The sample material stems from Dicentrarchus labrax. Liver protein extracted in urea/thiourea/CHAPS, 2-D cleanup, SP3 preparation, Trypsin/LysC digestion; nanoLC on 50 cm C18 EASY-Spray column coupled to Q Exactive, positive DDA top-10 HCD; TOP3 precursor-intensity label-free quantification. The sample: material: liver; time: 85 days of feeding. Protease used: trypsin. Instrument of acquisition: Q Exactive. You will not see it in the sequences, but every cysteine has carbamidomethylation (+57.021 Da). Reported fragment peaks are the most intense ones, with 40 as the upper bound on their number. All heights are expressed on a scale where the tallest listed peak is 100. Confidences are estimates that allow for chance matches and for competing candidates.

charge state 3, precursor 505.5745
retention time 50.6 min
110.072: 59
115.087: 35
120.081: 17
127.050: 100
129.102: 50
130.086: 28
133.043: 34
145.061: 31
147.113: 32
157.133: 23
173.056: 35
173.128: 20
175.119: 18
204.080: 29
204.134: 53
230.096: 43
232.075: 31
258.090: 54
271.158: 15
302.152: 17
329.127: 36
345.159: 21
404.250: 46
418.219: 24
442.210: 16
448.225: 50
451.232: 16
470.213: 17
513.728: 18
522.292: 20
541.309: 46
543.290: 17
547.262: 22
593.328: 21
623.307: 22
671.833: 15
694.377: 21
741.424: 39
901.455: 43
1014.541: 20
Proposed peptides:
- GDPCALCSLHSIGK | almost certain, 99%
PTMs: only the fixed ones
Chemical formula: C62H103N19O21S2
Precursor error: -0.0 ppm
Share of listed intensity explained: 70%
Bonds covered: 10 of 13
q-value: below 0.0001
Source protein: Macrophage migration inhibitory factor (mif, E1UJ68)
Position in protein: 54-67
Organism: Dicentrarchus labrax
Assigned peaks: imm(H) at 110.072 | internal PC at 258.090 | y2 at 204.134 | y12+++ at 448.225 | y1-H2O at 129.102 | y4 at 404.250 | y5 at 541.309 | y8 at 901.455 | internal PC-CO at 230.096 | y7 at 741.424 | internal PCA at 329.127 | b2 at 173.056 | imm(C(cam)) at 133.043 | y1 at 147.113 | internal CA at 232.075 | a2 at 145.061 | internal CA-CO at 204.080 | y1-NH3 at 130.086 | y11++ at 623.307 | internal CAL at 345.159 | y9 at 1014.541 | y10++ at 543.290 | y8++ at 451.232 | internal PCAL at 442.210 | y5++ at 271.158 | y12++ at 671.833